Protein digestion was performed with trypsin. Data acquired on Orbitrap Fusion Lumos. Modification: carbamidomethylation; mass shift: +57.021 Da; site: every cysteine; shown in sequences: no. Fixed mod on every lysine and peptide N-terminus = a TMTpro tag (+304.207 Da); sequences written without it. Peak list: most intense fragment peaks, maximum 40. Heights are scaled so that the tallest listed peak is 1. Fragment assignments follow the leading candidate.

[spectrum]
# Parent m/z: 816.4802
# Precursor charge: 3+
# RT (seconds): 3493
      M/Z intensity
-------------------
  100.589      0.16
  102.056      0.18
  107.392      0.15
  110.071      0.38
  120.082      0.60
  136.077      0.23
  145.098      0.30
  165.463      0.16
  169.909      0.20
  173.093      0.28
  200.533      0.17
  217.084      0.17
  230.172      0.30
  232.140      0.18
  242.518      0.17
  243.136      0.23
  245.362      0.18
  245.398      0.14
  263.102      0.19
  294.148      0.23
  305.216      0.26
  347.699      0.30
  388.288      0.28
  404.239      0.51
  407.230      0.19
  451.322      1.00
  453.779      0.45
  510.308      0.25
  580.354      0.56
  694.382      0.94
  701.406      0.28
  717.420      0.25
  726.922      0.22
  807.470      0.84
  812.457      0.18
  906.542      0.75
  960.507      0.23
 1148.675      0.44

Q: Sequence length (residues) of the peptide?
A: Length: 15 residues.

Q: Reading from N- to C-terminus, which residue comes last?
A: K, that is, lysine.

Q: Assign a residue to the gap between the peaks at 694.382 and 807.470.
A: Gap: 113.088 | Match: leucine or isoleucine (L/I) | Residue mass: 113.084

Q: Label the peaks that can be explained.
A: 102.056 [immonium E] | 110.071 [immonium H] | 120.082 [immonium F] | 243.136 [IE internal] | 305.216 [intact tag] | 407.230 [y4-H2O++] | 451.322 [y1+] | 580.354 [y2+] | 694.382 [b3+] | 717.420 [y3+] | 807.470 [b4+] | 812.457 [y11-NH3++] | 906.542 [b5+] | 960.507 [y5+] | 1148.675 [b7+]

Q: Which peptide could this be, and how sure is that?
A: {"FQNIVIEILIENHEK": "99%"}